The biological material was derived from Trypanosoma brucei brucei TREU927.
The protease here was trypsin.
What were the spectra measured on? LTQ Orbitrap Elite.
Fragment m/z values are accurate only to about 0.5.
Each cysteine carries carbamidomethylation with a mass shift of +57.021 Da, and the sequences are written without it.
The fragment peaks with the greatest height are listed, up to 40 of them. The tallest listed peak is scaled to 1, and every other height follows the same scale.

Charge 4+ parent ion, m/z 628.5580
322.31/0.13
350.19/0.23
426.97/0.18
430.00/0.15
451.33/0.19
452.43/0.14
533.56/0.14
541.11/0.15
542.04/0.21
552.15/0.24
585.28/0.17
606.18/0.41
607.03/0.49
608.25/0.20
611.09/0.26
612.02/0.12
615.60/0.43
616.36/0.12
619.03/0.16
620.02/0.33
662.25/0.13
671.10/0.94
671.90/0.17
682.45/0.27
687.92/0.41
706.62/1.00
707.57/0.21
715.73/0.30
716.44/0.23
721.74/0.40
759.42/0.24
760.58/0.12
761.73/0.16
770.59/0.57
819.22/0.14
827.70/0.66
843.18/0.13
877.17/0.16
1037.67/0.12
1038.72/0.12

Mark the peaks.
426.97: y(7)++, 541.11: y(9)++ +ID, 606.18: y(10)++ +M, 671.10: y(11)++ +E, 706.62: y(12)++ +A, 770.59: y(13)++ +Q, 827.70: y(14)++ +N, 552.15: y(14)+++, 877.17: y(15)++ +V, 585.28: y(15)+++, 687.92: y(18)+++ +PPN, 721.74: y(19)+++ +T, 350.19: b(2) +WY, 451.33: b(3) +T, 759.42: b(6) +PPN, 716.44: b(12)++, 760.58: b(6) iso1

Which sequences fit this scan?
WYTPPNVNQAEMIDIPSRHDK
How sure: 0.99

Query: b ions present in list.
b2, b3, b6 and b12.

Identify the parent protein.
Uncharacterized protein (Tb06.4M18.770, Q584S1), residues 596 to 616.